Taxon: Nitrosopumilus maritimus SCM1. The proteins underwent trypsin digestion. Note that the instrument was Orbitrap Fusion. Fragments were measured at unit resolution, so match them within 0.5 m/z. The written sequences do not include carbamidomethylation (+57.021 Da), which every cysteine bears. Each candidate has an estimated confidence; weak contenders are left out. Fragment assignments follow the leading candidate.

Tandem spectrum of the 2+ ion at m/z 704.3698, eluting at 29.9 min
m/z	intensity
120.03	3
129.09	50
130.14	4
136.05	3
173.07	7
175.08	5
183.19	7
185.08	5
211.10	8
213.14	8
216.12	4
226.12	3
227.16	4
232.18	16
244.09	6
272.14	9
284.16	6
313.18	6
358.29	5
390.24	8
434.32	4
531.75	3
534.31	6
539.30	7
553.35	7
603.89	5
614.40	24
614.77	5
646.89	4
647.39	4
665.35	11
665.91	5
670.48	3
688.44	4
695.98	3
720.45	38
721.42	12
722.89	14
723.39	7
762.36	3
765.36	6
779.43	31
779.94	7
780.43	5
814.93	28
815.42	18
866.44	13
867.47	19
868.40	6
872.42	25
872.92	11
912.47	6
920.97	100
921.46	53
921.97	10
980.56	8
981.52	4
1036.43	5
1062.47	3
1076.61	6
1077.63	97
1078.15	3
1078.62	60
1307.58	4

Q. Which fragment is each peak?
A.
120.03 F immonium
136.05 Y immonium
185.08 b2-H2O+
232.18 y2+
313.18 b3-H2O+
434.32 y7++
539.30 y9++
646.89 y11++
670.48 b6-H2O+
688.44 b6+
720.45 y6+
721.42 y6+ isotope
867.47 y7+
868.40 y7+ isotope
980.56 y8+
981.52 y8+ isotope
1077.63 y9+

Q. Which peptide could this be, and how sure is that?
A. DSKPLFPLYDGR
Confidence in the match: 98%

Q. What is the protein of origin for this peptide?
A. Copper resistance D domain protein (Nmar_1652, A9A1N3), residues 582 to 593.